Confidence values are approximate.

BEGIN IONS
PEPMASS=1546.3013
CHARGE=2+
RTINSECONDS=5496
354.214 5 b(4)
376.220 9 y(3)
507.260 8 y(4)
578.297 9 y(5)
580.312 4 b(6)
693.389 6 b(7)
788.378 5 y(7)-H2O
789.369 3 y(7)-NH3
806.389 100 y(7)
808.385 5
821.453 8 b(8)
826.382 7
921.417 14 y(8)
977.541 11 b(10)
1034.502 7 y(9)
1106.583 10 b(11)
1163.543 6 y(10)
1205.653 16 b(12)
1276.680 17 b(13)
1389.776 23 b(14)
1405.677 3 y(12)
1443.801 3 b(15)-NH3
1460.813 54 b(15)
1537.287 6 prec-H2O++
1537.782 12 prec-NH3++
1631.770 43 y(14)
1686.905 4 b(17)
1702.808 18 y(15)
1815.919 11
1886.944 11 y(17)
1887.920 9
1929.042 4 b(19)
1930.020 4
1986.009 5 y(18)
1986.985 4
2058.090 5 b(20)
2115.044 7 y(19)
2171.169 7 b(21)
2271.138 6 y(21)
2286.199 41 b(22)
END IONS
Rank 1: KGPAPELQGVEVALAPEELELDPMAMTQK
Match confidence: high
Modified residues: none | Calculated monoisotopic mass: 3090.5617 Da | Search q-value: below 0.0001 | Source protein: Splicing factor 3B subunit 2 (SF3B2, Q13435) | Organism: Homo sapiens | Precursor neutral mass: 3090.588 Da | Order not fixed by the main ion series: K1-A4, P5-E6, G9-V10, P16-E17, E18-L19, P23-M24, T27-K29

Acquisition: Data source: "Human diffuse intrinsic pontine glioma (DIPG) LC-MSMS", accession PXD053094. Origin (species): Homo sapiens. Conditions of this sample: material: anti-Flag immunoprecipitate from whole-cell lysate; extract: Flag affinity pull-down, SDS-PAGE gel bands. Enzymatic digestion was performed using trypsin. The fragmentation method was HCD, and the measurements were made on Q Exactive HF.